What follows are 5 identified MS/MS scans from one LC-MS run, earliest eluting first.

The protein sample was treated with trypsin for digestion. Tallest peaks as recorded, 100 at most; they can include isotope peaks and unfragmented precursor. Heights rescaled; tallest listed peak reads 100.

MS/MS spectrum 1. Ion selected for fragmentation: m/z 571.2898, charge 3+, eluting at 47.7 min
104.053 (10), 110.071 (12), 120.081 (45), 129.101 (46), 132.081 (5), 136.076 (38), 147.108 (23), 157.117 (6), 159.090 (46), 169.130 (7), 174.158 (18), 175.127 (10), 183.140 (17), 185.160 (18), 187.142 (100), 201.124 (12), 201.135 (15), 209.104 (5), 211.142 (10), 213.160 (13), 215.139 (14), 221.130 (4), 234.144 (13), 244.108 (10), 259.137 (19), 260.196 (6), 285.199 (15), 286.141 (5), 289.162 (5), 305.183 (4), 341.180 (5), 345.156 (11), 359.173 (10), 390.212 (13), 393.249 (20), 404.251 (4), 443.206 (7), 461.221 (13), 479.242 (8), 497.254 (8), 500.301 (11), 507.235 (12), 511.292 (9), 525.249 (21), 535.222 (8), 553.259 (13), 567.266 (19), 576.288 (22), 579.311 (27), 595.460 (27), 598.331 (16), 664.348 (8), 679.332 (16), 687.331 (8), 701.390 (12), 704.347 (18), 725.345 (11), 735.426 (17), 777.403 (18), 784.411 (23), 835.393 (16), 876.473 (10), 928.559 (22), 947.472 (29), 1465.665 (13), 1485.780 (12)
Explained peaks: 104.053: imm M; 110.071: imm H; 120.081: imm F; 159.090: imm W; 209.104: b2; 289.162: y3; 345.156: int. WTG; 359.173: int. PNF; 390.212: y4; 567.266: b5; 576.288: y5; 704.347: y6; 777.403: b7; 835.393: y7; 876.473: b8
Match: AHPNFPIVMQWTGGR isolated at M+1, probability 0.99
Mods: none

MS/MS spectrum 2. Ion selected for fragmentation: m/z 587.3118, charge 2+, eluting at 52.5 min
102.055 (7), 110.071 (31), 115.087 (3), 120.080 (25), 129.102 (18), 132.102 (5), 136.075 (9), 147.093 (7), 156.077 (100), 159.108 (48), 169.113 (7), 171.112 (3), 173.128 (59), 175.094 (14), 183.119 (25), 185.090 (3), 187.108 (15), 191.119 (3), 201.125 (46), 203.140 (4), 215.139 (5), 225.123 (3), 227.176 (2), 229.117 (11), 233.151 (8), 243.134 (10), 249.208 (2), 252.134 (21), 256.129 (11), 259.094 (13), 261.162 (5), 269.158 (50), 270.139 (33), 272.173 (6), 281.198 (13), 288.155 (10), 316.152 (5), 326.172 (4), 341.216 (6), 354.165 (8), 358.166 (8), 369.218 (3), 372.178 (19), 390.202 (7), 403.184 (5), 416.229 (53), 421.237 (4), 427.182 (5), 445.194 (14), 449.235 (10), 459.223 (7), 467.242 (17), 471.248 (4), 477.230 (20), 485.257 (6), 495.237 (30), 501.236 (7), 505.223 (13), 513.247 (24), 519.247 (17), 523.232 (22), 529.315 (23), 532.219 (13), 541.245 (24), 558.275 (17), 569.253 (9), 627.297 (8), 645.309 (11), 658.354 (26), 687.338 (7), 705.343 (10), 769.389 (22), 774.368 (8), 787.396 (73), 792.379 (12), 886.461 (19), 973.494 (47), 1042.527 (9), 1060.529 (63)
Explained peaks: 102.055: imm E; 110.071: imm H; 120.080: imm F; 156.077: y1; 173.128: a2; 187.108: int. SV; 201.125: b2; 215.139: int. EI-CO; 225.123: int. EI-H2O; 229.117: int. VE; 243.134: int. EI; 259.094: int. EE; 269.158: y2; 288.155: b3; 316.152: int. SVE; 354.165: int. EEI-H2O; 369.218: b4-H2O; 372.178: int. EEI; 390.202: int. EIF; 403.184: int. SSVE; 416.229: y3; 445.194: int. SVEE; 519.247: int. EEIF; 529.315: y4; 627.297: b6-H2O; 645.309: b6; 658.354: y5; 769.389: y6-H2O; 787.396: y6; 886.461: y7; 973.494: y8; 1042.527: y9-H2O; 1060.529: y9
Match: ISSVEEIFLH, probability 0.99
Mods: none | Error: +1.1 ppm

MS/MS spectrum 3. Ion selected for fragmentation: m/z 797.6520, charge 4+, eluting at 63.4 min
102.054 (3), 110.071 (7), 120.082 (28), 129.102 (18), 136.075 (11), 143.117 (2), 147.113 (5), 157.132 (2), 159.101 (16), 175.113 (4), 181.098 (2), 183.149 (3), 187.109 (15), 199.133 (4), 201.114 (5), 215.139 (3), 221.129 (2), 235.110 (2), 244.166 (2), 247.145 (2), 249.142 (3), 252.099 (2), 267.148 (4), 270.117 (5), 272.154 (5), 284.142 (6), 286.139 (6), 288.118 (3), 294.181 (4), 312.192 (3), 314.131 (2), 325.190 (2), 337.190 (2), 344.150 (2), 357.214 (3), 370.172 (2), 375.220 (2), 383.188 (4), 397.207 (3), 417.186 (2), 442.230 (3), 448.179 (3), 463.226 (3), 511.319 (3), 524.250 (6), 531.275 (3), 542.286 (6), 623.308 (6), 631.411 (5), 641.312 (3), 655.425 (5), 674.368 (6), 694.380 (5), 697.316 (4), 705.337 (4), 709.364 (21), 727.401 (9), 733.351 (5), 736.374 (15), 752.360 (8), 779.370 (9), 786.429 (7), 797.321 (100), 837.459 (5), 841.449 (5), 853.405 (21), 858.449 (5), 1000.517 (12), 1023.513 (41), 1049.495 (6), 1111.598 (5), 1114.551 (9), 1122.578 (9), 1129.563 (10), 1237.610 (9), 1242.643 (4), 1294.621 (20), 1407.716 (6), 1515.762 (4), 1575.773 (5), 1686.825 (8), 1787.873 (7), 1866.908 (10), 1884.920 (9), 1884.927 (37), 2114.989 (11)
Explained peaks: 102.054: a1; 110.071: imm H; 120.082: imm F; 129.102: y1-H2O; 136.075: imm Y; 147.113: y1; 267.148: y2-NH3; 288.118: b3; 294.181: int. TLP-H2O; 312.192: int. TLP; 370.172: int. PTGN; 383.188: b4-H2O; 694.380: b7-H2O; 709.364: y7; 837.459: y8; 841.449: b8-H2O; 1000.517: y9; 1049.495: y19-NH3^2+; 1114.551: y20^2+; 1129.563: y10; 1237.610: y22^2+; 1242.643: y11; 1515.762: y13; 1686.825: y15; 1787.873: y16; 1866.908: y17-H2O; 1884.927: y17; 2114.989: y19
Match: EGTLPLTFVLDDPTGNSWIEYKPGEAAHK isolated at M+2, probability 0.99
Mods: none

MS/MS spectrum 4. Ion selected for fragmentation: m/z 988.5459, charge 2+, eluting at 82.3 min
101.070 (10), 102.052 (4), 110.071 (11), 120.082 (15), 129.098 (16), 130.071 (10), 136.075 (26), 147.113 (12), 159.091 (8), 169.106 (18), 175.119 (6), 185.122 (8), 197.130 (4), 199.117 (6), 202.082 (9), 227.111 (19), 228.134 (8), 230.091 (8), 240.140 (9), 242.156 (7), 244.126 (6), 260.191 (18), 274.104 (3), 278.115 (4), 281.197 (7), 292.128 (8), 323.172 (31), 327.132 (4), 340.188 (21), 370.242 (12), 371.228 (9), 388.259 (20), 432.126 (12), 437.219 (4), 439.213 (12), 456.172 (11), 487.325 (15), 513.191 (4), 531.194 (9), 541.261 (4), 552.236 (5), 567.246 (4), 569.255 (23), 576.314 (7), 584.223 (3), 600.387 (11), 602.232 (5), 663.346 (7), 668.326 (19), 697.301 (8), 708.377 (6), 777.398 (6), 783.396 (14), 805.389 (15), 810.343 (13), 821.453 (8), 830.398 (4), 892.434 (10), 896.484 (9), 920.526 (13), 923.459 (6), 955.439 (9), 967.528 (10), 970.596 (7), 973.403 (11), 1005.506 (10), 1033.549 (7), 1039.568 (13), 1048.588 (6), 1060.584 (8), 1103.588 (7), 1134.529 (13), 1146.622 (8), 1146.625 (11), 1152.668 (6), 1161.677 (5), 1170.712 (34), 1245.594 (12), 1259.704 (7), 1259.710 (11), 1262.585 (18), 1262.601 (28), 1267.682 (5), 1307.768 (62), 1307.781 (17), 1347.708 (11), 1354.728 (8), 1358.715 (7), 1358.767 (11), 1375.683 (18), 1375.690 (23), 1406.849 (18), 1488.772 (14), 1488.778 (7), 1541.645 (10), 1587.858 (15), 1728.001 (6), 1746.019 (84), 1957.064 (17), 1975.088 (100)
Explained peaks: 101.070: imm Q; 110.071: imm H; 147.113: y1; 202.082: a2; 327.132: b3; 340.188: int. PEL; 371.228: y3-NH3; 388.259: y3; 456.172: b4; 487.325: y4; 541.261: a5; 552.236: b5-NH3; 569.255: b5; 576.314: int. PELVH; 663.346: int. PELVHS; 668.326: b6; 805.389: b7; 892.434: b8; 970.596: y8; 1005.506: b9; 1134.529: b10; 1170.712: y10; 1245.594: b11-NH3; 1262.601: b11; 1307.768: y11; 1375.683: b12; 1406.849: y12; 1488.772: b13; 1587.858: b14; 1728.001: y15-H2O; 1746.019: y15; 1975.088: parent
Match: NDPELVHSIEQLLVQIK isolated at M+1, probability 0.99
Mods: none

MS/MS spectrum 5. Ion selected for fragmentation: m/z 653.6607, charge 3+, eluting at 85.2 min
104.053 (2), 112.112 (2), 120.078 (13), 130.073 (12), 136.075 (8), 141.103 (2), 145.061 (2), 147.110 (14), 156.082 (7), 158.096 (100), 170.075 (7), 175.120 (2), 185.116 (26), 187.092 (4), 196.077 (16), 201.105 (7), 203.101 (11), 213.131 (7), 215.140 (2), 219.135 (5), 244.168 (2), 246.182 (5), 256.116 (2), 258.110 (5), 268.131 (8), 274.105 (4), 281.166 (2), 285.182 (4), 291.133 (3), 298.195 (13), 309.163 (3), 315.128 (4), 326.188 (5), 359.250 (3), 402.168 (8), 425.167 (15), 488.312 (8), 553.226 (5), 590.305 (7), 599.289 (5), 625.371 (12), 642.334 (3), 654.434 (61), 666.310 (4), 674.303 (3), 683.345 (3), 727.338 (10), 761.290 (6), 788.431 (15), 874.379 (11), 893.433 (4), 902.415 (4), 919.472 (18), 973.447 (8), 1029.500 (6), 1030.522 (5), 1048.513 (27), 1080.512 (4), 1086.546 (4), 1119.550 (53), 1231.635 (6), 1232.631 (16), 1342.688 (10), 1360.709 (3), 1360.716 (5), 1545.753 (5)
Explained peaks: 104.053: imm M; 136.075: imm Y; 147.110: y1; 246.182: y2; 274.105: int. SGE; 298.195: a2; 315.128: int. GEQ; 326.188: b2; 488.312: y4; 599.289: b5; 625.371: y5; 727.338: b6; 788.431: y6; 919.472: y7; 1030.522: y8-H2O; 1048.513: y8; 1119.550: y9; 1232.631: y10; 1342.688: y11-H2O; 1360.709: y11
Match: [Delta:H(2)C(2)]-WLSGEQLAEMYHELVK, probability 0.85
Mods: an acetaldehyde adduct on the N-terminus | Error: -0.3 ppm